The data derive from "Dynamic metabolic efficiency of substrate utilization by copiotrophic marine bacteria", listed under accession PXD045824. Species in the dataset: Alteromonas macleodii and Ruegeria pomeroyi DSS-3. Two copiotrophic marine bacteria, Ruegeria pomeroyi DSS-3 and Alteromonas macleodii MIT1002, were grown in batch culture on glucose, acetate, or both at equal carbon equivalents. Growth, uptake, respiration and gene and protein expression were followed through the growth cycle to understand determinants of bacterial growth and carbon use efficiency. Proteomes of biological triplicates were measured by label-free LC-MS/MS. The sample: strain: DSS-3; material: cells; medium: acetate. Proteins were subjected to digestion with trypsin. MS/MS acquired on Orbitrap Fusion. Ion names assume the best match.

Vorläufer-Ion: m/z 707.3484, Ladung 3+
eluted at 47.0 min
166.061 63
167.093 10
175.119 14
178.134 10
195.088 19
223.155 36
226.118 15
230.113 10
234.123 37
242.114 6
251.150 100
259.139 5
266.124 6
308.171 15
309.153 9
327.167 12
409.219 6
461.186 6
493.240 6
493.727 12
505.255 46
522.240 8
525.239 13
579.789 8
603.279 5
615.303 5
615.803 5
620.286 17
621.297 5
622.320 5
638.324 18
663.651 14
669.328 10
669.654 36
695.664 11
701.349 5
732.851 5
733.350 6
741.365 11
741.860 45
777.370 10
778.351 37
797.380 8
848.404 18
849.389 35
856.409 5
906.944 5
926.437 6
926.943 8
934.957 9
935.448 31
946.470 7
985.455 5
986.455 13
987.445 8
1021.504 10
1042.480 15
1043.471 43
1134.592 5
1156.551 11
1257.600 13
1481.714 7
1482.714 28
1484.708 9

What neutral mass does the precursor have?
The m/z less the proton mass (1.00728), all multiplied by 3, is 2119.023 Da.

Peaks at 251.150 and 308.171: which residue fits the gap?
Difference 57.021, in line with glycine (G) (residue mass 57.021).

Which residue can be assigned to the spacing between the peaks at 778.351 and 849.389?
The match is alanine (A): gap 71.038, residue mass 71.037.

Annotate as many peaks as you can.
{"175.119": "y1 +R", "505.255": "y4 +GC[Carbamidomethyl]I", "620.286": "y5 +N[Deamidated]", "778.351": "y7 +AS", "849.389": "y8 +A", "986.455": "y9 +H", "493.727": "y9^2", "1043.471": "y10 +G", "522.240": "y10^2", "1156.551": "y11 +I", "1257.600": "y12 +T", "1482.714": "y14 +PQ", "741.860": "y14^2", "856.409": "y16^2 +TQ", "906.944": "y17^2 +T", "935.448": "y18^2 +G", "669.654": "y19^3 +H", "251.150": "b2 +IH", "308.171": "b3 +G", "409.219": "b4 +T", "638.324": "b6 +TQ", "1134.592": "b11", "732.851": "y14-18^2", "733.350": "y14-17^2", "797.380": "y15-17^2", "926.437": "y18-18^2", "926.943": "y18-17^2", "621.297": "b6-17", "946.470": "b9-18", "223.155": "a2", "701.349": "p-18^3", "167.093": "int. HG-28", "195.088": "int. HG", "226.118": "int. QP", "230.113": "int. TQ", "266.124": "int. GHA", "309.153": "int. TQP-18", "327.167": "int. TQP"}

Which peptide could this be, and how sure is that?
- IHGTTQPQTIGHAASN[Deamidated]GC[Carbamidomethyl]IR	99%